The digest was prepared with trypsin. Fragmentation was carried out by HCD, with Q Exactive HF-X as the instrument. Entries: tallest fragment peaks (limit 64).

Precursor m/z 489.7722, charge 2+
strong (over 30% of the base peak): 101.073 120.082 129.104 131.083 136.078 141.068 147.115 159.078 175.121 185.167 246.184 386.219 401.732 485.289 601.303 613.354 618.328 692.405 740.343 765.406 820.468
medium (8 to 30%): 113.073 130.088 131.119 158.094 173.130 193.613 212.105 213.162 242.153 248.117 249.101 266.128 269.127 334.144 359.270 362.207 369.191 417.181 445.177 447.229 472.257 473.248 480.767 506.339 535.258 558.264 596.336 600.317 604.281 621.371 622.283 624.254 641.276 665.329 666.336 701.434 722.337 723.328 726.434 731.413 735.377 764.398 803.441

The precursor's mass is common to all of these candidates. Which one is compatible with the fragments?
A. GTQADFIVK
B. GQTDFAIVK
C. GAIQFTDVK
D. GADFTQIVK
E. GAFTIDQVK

Select A (GTQADFIVK). Per candidate, the matched b and y ions number 8 for A, 4 for B, 5 for C, 3 for D and 2 for E.

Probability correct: 99%
Labelled peaks: Q immonium at 101.07; y1 at 147.12; y6 at 692.41; a2 at 131.08; y7-H2O²⁺ at 401.73; b2-H2O at 141.07; y1-H2O at 129.10; y2 at 246.18; F immonium at 120.08; b2 at 159.08; y7 at 820.47; y7-NH3 at 803.44; y1-NH3 at 130.09; y4 at 506.34; y5 at 621.37; int. ADFI at 447.23; b3-H2O at 269.13; int. ADF at 334.14; y3 at 359.27; p-H2O²⁺ at 480.77